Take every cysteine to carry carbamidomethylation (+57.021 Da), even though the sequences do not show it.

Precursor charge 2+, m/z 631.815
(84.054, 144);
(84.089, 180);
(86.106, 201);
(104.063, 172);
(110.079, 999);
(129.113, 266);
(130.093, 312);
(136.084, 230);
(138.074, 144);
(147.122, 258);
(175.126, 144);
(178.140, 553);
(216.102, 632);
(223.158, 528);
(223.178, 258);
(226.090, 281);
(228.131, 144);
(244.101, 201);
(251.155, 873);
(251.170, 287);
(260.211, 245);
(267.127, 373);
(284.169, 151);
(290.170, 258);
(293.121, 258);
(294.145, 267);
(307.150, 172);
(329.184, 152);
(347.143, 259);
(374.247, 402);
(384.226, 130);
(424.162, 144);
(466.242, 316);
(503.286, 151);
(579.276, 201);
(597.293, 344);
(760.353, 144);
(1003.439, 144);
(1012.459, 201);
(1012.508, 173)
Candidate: HLSQMYENLK - very high
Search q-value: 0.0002
Observed mass: 1261.615 Da
Annotated peaks: 251.155 b2 | 223.158 a2 | 374.247 y3 | 597.293 b5 | 466.242 b4 | 347.143 int. SQM | 579.276 b5-H2O | 1012.459 y8 | 329.184 int. LSQ | 503.286 y4 | 1003.439 b8 | 760.353 b6

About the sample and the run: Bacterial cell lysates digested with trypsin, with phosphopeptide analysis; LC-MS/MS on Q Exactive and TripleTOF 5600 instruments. Proteolysis was carried out with trypsin.